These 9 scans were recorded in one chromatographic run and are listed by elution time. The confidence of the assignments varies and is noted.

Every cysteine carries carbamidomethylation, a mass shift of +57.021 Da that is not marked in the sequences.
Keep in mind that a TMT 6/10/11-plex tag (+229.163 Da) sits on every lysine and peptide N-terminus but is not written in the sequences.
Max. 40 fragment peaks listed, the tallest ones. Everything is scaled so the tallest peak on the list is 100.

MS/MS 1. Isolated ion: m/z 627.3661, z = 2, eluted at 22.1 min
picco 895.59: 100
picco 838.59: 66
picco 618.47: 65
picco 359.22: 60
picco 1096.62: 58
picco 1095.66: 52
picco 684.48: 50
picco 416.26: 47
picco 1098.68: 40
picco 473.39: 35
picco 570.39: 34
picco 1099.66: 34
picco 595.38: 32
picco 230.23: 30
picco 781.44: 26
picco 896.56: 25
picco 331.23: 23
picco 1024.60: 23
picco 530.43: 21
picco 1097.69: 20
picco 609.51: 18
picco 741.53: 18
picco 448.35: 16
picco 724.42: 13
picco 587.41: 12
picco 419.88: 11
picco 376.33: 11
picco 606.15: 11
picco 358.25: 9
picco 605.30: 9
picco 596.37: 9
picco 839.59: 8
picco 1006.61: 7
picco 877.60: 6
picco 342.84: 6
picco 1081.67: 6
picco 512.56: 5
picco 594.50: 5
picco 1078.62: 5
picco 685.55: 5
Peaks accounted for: {"376.33": "y1 +K", "473.39": "y2 +P", "530.43": "y3 +G", "587.41": "y4 +G", "684.48": "y5 +P", "342.84": "y5²⁺", "741.53": "y6 +G", "838.59": "y7 +P", "419.88": "y7²⁺", "895.59": "y8 +G", "448.35": "y8²⁺", "359.22": "b1 +Q(+0.98)", "416.26": "b2 +G", "570.39": "b4 +PG", "724.42": "b6 +PG", "781.44": "b7 +G", "358.25": "y1-H2O", "877.60": "y8-H2O", "331.23": "a1", "618.47": "precursor-H2O²⁺", "685.55": "y5+i", "839.59": "y7+i", "896.56": "y8+i"}
First choice: Q(+0.98)GPGPGGPK (prob. 0.99)
Modifications: deamidation on Q1
Order not shown by the fragments: none

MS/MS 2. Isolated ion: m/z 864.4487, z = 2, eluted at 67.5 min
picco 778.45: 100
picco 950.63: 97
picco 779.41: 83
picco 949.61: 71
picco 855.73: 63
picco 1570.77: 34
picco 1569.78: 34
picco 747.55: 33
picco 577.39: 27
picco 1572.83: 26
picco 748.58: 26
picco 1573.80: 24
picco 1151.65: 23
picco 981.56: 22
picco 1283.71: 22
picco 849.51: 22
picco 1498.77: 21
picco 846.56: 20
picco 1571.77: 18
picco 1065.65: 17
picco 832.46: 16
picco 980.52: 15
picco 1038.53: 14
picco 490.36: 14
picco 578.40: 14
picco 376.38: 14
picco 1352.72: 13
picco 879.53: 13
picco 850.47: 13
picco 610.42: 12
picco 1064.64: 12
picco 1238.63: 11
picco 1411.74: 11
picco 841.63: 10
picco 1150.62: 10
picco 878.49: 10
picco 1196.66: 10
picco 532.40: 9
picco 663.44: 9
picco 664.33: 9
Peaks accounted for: {"376.38": "y1 +K", "490.36": "y2 +N", "577.39": "y3 +S", "747.55": "y5 +GL", "878.49": "y6 +M", "949.61": "y7 +A", "1064.64": "y8 +D", "532.40": "b3 +SQS", "663.44": "b4 +M", "778.45": "b5 +D", "849.51": "b6 +A", "980.52": "b7 +M", "1150.62": "b9 +GL", "832.46": "b6-NH3", "850.47": "b6+i"}
First choice: SQSMDAMGLSNK as its M+1 isotope (prob. 0.95)
Modifications: only the fixed ones
Order not shown by the fragments: S1-S3, G8-L9

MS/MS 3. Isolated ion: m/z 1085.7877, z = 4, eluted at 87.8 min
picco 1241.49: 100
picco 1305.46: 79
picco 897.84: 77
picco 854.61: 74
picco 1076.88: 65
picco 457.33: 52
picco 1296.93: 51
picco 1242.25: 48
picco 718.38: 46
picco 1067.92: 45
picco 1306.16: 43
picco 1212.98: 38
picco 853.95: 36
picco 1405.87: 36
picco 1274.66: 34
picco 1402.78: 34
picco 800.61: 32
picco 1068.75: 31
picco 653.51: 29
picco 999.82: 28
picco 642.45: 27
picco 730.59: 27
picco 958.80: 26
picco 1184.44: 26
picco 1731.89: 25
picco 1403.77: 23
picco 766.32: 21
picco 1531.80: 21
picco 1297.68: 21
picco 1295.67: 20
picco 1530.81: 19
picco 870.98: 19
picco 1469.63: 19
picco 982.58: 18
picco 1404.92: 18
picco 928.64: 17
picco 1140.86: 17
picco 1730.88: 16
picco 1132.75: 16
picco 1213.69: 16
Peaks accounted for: {"642.45": "y3 +HEK", "982.58": "y6 +PQD", "853.95": "y13²⁺", "999.82": "y16²⁺ +GFS", "1076.88": "y18²⁺ +PG", "1140.86": "y19²⁺ +Q", "1184.44": "y20²⁺ +S", "1212.98": "y21²⁺ +G", "1241.49": "y22²⁺ +G", "1305.46": "y23²⁺ +Q", "1469.63": "y27²⁺", "457.33": "b2 +QV", "653.51": "b4 +PV", "800.61": "b5 +M(+15.99)", "928.64": "b6 +Q", "1274.66": "b10", "1402.78": "b11 +Q", "730.59": "b12²⁺ +G", "1530.81": "b13 +A", "1730.88": "b15 +SI", "958.80": "b17²⁺ +QG", "1403.77": "b11+i", "1531.80": "b13+i"}
First choice: QVPVM(+15.99)QGTGMQGASIQGGSQPGGFSPGQNQVTPQDHEK as its M+1 isotope (prob. 0.65); else QVPVM(+15.99)QGTGMQGASIQGGSQPGGFSPGQN(+0.98)QVTPQDHEK (prob. 0.10); else QVPVMQGTGM(+15.99)QGASIQGGSQPGGFSPGQNQVTPQDHEK as its M+1 isotope (prob. 0.05)

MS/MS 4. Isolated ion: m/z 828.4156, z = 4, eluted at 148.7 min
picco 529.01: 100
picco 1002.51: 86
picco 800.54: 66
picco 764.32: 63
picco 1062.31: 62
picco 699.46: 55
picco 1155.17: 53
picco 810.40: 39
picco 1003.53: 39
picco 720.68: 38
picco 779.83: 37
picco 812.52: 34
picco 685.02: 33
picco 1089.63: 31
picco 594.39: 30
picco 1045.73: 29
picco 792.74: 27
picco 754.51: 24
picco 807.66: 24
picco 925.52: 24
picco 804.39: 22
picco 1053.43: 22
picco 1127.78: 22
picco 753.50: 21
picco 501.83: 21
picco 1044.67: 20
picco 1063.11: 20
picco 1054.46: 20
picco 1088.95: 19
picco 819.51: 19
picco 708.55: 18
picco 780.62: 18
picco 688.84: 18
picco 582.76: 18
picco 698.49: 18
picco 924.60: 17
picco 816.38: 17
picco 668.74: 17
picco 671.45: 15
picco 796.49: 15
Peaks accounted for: {"804.39": "y7", "1002.51": "y9 +PT", "501.83": "y9²⁺", "1062.31": "y21²⁺", "1127.78": "y22²⁺ +M", "754.51": "b5-H2O", "925.52": "b7-H2O", "1045.73": "b19-H2O²⁺", "708.55": "y21³⁺ or b11²⁺", "1003.53": "y9+i"}
First choice: VFPQAGNLMPMGPGHASVSSLPTNSGQQDR as its M+1 isotope (prob. 0.60)

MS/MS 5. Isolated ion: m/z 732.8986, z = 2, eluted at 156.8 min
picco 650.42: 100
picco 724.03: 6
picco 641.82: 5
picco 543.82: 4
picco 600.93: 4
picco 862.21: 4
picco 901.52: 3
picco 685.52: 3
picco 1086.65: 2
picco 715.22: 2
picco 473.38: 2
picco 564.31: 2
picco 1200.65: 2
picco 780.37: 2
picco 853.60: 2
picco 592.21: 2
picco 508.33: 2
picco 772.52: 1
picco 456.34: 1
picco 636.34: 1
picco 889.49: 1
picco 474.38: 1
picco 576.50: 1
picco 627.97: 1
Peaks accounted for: {"456.34": "b2 +II", "685.52": "b5 +SAA", "772.52": "b6 +S", "901.52": "b7 +E", "1086.65": "b10 +GGA", "1200.65": "b11 +N", "724.03": "precursor-H2O²⁺"}
First choice: IISAASEGGANVF (prob. 0.90)
Modifications: only the fixed ones
Order not shown by the fragments: I1-I2, S3-A5, G8-A10, V12-F13

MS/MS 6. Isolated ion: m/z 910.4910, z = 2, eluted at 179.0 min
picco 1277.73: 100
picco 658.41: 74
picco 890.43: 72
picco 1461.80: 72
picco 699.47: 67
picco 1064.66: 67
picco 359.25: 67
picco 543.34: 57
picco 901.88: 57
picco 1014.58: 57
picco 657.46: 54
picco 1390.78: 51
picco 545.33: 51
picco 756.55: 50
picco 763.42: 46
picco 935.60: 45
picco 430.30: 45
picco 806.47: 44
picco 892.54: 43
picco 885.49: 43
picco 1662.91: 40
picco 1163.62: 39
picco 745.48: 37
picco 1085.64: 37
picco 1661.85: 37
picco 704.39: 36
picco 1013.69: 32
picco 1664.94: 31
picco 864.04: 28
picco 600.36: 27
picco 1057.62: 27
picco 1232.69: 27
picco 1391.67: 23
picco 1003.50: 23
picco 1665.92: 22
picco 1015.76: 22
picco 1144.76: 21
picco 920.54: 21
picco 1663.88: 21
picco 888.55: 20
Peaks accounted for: {"806.47": "y7", "935.60": "y8 +Q(+0.98)", "1064.66": "y9 +E", "1163.62": "y10 +V", "1277.73": "y11 +N", "1390.78": "y12 +I", "1461.80": "y13 +A", "430.30": "b2 +EA", "543.34": "b3 +I", "657.46": "b4 +N", "756.55": "b5 +V", "885.49": "b6 +E", "1014.58": "b7 +Q(+0.98)", "1085.64": "b8 +A", "1232.69": "b9 +F", "1057.62": "a8", "359.25": "y3 or b1", "901.88": "precursor-H2O²⁺", "1015.76": "b7+i", "1391.67": "y12+i"}
First choice: EAINVEQ(+0.98)AFQTIAR (prob. 0.99)
Modifications: deamidation on Q7
Order not shown by the fragments: Q10-R14

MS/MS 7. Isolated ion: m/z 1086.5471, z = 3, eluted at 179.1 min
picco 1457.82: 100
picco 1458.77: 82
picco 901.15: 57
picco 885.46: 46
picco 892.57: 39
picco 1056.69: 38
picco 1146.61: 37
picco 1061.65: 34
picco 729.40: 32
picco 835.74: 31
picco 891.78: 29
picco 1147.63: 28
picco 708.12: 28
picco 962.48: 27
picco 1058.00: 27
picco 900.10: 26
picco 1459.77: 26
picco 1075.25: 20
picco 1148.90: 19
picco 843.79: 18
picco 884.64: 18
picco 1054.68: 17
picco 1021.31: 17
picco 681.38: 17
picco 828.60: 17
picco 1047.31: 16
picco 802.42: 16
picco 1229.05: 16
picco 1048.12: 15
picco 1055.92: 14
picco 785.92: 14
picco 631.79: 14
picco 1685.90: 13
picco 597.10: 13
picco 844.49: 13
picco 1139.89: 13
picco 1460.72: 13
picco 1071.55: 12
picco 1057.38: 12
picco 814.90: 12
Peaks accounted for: {"962.48": "y9", "802.42": "y7-H2O", "729.40": "b5-NH3", "785.92": "b13-H2O²⁺"}
First choice: M(+15.99)VNGVTPSEELGEHPKDAASARDSER as its M+1 isotope (prob. 0.20); else SGPSEVTGSDASGPDPQLAVTMGFTGFGK as its M+2 isotope (prob. 0.20)
More than one sequence is compatible with the scan.

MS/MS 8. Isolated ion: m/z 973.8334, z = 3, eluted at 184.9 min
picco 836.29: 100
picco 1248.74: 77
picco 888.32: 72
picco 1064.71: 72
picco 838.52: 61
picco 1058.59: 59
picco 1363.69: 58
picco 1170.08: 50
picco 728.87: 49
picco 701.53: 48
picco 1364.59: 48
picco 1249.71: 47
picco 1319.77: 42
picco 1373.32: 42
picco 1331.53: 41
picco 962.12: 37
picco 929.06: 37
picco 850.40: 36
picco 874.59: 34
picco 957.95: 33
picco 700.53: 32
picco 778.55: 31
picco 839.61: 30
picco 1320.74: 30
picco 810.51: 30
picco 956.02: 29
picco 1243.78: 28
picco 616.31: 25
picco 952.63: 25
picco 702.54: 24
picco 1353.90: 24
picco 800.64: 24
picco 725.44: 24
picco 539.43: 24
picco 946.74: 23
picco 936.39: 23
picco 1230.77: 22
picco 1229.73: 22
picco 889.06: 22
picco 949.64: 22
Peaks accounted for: {"936.39": "y17²⁺", "725.44": "b5", "838.52": "b6 +L", "1248.74": "b10", "1319.77": "b11 +A", "728.87": "b12²⁺ +H", "778.55": "b13²⁺ +V", "929.06": "b16²⁺ +DGQ(+0.98)", "1170.08": "b20²⁺", "1243.78": "b21²⁺ +F", "1373.32": "b24²⁺ +GSD", "1230.77": "b10-H2O", "810.51": "a6", "800.64": "y22³⁺ or y14²⁺", "836.29": "b14²⁺ or y15²⁺", "839.61": "b6+i", "1249.71": "b10+i", "1320.74": "b11+i"}
First choice: YGAFGLPITVAHVDGQ(+0.98)THMLFGSDR (prob. 0.85)
Modifications: deamidation on Q16
Order not shown by the fragments: Y1-G5, P7-I8, T9-V10, D14-Q16, T17-L20, G22-D24

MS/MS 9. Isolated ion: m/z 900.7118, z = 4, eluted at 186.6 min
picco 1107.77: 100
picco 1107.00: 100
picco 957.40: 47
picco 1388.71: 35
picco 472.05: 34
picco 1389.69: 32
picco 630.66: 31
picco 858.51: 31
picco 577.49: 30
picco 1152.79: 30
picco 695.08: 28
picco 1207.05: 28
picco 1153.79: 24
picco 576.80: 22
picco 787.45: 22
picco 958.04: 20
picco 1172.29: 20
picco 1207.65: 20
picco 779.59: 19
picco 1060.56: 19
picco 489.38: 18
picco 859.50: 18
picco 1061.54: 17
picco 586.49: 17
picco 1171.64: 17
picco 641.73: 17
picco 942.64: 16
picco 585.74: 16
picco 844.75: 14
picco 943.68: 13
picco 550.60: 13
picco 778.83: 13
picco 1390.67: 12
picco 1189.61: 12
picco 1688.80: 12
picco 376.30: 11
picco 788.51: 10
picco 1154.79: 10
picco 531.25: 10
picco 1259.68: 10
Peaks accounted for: {"376.30": "y1 +K", "489.38": "y2 +L", "942.64": "y6", "472.05": "y6²⁺", "1152.79": "y8 +PL", "641.73": "y9²⁺ +E", "957.40": "y15²⁺", "1107.00": "y18²⁺ +PAM", "1207.05": "y20²⁺ +AE", "787.45": "b5", "858.51": "b6 +A", "1259.68": "b11", "1388.71": "b12 +E", "695.08": "b12²⁺", "844.75": "b15²⁺ +PAM", "788.51": "b5+i", "859.50": "b6+i", "1153.79": "y8+i", "1389.69": "b12+i"}
First choice: EEEGLAN(+0.98)GSAAEPAMPNTYGVEPLPQEVLK (prob. 0.70)

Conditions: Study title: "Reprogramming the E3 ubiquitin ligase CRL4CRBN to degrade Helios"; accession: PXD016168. Organism(s): Homo sapiens. The study develops small-molecule molecular glues that reprogram the CRL4-CRBN E3 ligase to degrade the Treg transcription factor Helios. Global proteomics in Jurkat cells treated with DMSO (triplicate) or 1 µM of compound ALV1 or ALV2 for 4 hours assesses degradation selectivity, with all conditions multiplexed in one TMT 11-plex pool analysed as 24 fractions. Sample conditions: run type: fraction series; strain: Jurkat; material: cells; health: T-cell acute lymphoblastic leukemia cell line; time: 4 hours; tmt channels: vehicle (DMSO) x3, ALV1 1 µM, ALV2 1 µM; fraction: 24. The digesting enzyme was trypsin. Fragmentation: CID; instrument: Orbitrap Fusion Lumos. Low-resolution MS/MS; allow 0.5 m/z on fragment masses.